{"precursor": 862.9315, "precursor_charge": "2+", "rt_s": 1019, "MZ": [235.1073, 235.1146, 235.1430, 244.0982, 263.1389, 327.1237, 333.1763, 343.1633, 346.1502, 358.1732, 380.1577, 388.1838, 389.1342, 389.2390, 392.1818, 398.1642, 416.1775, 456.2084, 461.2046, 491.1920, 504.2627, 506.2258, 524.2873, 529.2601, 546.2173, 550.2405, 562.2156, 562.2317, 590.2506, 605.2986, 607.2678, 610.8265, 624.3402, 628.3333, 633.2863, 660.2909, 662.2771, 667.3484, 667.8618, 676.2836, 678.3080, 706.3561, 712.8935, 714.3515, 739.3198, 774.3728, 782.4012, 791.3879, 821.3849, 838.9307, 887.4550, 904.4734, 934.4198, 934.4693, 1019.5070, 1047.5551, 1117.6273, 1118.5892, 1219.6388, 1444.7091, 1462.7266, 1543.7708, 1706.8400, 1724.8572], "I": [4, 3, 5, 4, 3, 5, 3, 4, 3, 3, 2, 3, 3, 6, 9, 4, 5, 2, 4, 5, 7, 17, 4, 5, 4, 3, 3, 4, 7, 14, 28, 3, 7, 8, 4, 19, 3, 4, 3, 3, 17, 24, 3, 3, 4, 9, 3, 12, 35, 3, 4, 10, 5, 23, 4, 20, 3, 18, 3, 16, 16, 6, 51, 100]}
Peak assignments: 235.14 [a2]; 263.14 [b2]; 343.16 [internal VEN]; 389.24 [y3]; 392.18 [b3]; 416.18 [internal ENTA]; 504.26 [y4]; 506.23 [b4]; 524.29 [y9++]; 590.25 [b5-NH3]; 607.27 [b5]; 660.29 [b6-H2O]; 667.35 [y12++]; 678.31 [b6]; 706.36 [y6]; 774.37 [b7-NH3]; 791.39 [b7]; 821.38 [y7]; 887.46 [b8-NH3]; 904.47 [b8]; 934.47 [y8]; 1019.51 [b9]; 1047.56 [y9]; 1118.59 [y10]; 1219.64 [y11]; 1444.71 [y13-H2O]; 1462.73 [y13]; 1543.77 [y14-H2O]; 1724.86 [p]
Ranked matches: {"YVENTALLDTTDEIK": "99%"}
PTMs: none
Formula: C75H121N17O29
Theoretical neutral mass: 1723.8516 Da
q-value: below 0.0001
From protein: Nucleoporin NUP157 (NUP157, P40064)
Residues: 554-568
Protein's organism: Saccharomyces cerevisiae
Measured neutral mass: 1723.848 Da

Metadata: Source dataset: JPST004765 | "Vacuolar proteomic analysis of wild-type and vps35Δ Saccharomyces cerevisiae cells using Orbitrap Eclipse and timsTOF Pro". The sample originates from Saccharomyces cerevisiae. Recorded for this sample: strain: BY4741; material: isolated vacuoles; genotype: wild type; time: stationary phase. Cleavage enzyme: trypsin.